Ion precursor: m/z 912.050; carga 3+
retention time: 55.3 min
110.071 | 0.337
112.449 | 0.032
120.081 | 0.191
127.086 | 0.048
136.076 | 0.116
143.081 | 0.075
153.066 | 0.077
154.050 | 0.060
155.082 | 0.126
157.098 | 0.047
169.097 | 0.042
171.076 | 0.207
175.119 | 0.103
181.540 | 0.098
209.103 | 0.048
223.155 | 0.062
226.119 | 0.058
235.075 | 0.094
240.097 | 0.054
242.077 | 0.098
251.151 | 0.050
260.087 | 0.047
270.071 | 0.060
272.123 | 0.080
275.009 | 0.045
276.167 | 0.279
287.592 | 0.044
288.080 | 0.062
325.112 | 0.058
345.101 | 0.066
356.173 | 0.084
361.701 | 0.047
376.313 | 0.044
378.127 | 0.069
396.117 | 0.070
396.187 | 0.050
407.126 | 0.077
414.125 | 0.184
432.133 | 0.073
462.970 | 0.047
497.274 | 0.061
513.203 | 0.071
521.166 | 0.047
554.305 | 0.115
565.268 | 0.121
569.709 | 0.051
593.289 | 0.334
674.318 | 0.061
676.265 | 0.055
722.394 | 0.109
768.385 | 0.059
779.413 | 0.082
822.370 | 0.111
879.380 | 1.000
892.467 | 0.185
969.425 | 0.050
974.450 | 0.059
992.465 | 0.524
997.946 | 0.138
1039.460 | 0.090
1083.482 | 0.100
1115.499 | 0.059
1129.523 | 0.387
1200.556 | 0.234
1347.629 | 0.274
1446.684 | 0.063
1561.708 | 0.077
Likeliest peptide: VGDSM(+15.99)SM(+15.99)GNDFDVFAHIGNDTSETR, probability 99%
PTMs: oxidation on M5 and oxidation on M7; Monoisotopic mass: 2733.1283 Da; Intensity explained: 60%; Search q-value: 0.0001; Source protein: Protein-glutamine gamma-glutamyltransferase 2 (Tgm2, P21981); Organism: Mus musculus
Assignments: 110.07 is imm H, 120.08 is imm F, 157.10 is b2, 175.12 is y1, 209.10 is int AH, 223.16 is int HI-28, 235.08 is int SM(+15.99), 242.08 is int GDS-18, 251.15 is int HI, 260.09 is int GDS, 272.12 is b3, 276.17 is y2, 356.17 is int FAH, 378.13 is int DFD, 407.13 is int GDSM(+15.99), 565.27 is y10^2+, 593.29 is y5, 674.32 is y12^2+, 676.27 is b7-64, 879.38 is y8, 974.45 is y9-18, 992.47 is y9, 997.95 is y18^2+, 1129.52 is y10, 1200.56 is y11, 1347.63 is y12

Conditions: The sample was taken from Mus musculus. Conditions of this sample: material: liver extracellular matrix scaffold; genotype: wild type (Mfap2+/+ littermate); treatment: carbon tetrachloride (CCl4) injection; time: 8 weeks of CCl4; extract: decellularized insoluble matrix, in-solution digest. Digest: trypsin. The measurements used LTQ Orbitrap Elite as the mass spectrometer and HCD for fragmentation.